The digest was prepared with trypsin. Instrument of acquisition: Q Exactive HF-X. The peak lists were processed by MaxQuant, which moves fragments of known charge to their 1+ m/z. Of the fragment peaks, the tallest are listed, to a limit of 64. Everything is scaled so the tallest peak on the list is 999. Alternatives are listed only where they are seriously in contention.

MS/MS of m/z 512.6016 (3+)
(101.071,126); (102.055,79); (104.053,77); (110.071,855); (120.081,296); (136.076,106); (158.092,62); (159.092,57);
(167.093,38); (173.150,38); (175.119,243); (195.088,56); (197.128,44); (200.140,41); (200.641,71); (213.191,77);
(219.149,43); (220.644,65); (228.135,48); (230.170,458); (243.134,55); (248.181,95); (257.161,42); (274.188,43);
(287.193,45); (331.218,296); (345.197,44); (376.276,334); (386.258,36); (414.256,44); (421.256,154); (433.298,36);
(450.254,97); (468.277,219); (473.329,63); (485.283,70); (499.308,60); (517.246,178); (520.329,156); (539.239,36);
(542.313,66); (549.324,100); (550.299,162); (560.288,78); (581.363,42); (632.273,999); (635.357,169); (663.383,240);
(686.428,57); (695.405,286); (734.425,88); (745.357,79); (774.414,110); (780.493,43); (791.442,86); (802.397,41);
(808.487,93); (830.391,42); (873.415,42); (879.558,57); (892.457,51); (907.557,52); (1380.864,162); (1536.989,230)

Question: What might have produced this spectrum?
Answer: (+229.16)-DGDDIQLEFVR
Certainty: 99%

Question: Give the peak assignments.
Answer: immonium Q = 101.071, immonium E = 102.055, immonium F = 120.081, y1-NH3+ = 158.092, y1+ = 175.119, tag ion = 230.170, y2-NH3+ = 257.161, y2+ = 274.188, b1+ = 345.197, y3+ = 421.256, b3+ = 517.246, y4+ = 550.299, b4+ = 632.273, y5+ = 663.383, b5+ = 745.357, y6-NH3+ = 774.414, y6+ = 791.442, b6+ = 873.415